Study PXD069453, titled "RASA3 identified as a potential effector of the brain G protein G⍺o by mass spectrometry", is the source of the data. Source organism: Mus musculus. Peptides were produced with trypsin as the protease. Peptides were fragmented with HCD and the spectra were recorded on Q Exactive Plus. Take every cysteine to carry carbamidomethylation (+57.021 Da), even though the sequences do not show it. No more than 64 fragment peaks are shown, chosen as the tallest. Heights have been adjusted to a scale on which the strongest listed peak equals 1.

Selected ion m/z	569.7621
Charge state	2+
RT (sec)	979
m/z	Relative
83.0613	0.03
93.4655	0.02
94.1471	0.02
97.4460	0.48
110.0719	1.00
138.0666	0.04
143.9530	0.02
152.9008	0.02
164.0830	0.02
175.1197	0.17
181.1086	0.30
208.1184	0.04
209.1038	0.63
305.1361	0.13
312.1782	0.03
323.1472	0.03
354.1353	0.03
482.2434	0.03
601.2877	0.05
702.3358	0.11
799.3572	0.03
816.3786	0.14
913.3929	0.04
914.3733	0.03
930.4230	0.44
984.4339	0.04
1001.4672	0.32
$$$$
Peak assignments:
y1 175.12
y2 312.18
y5 601.29
y6 702.34
y7 816.38
y8 930.42
y9 1001.47
b2 209.10
b3 323.15
y7-NH3 799.36
y8-NH3 913.39
y9-NH3 984.43
a2 181.11
imm(H) 110.07
Sequence: HANNTASMHR
Estimated confidence: 0.99
Alternatives: none found
Modified residues: none
Elemental formula: C44H71N19O15S
Calculated mass: 1137.5098 Da
Precursor mass error: -0.1 ppm
Cleavages seen: 7 of 9
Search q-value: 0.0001
Protein: Cannabinoid receptor 1 (Cnr1, P47746)
Protein positions: 436-445
Taxon: Mus musculus
Precursor neutral mass: 1137.510 Da
Residues the ladder does not order: A6-M8